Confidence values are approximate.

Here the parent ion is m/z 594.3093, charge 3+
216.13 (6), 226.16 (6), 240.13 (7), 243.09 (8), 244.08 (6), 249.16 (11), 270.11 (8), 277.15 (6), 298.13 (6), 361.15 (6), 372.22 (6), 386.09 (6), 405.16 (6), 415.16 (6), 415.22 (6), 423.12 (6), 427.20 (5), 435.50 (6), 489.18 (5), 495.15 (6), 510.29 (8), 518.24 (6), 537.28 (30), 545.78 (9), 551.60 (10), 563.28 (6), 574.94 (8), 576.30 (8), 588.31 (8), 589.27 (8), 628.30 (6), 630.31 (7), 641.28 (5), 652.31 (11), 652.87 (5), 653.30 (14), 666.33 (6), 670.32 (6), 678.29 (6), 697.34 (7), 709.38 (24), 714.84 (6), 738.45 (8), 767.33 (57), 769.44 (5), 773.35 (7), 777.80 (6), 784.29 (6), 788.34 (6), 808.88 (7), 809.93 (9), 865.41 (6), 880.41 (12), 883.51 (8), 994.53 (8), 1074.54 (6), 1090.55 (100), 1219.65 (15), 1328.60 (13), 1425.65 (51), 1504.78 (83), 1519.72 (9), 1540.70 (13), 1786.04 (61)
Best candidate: YLSAQKPLLN(+0.98)DSQFR
Probability correct: 99%
Chemical formula: C80H125N21O25
Matched intensity: 44%
Bonds covered: 8 of 14
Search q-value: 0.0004
Taxon: Mus musculus
Neutral mass: 1779.906 Da
Order not shown by the fragments: Y1-L2, A4-Q5, P7-L8, S12-R15
Assignments: 249.16 a_2 | 277.15 b_2 | 537.28 y_4 | 545.78 y_9^2+ | 563.28 b_5 | 588.31 precursor-18^3+ | 652.31 y_5 | 709.38 y_12^2+ | 767.33 y_6 | 880.41 y_7 | 883.51 b_8-18 | 1090.55 y_9 | 1504.78 y_13

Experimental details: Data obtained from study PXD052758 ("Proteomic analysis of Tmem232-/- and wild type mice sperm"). The sample analysed here came from Mus musculus. Experimental condition: material: sperm from caudal epididymis; time: 8 weeks old; multiplexed genotypes: Tmem232 knockout and wild type. The sample was digested using trypsin. These spectra were measured on timsTOF Pro. Where isotope peaks gave a fragment's charge, it was converted to its singly charged m/z.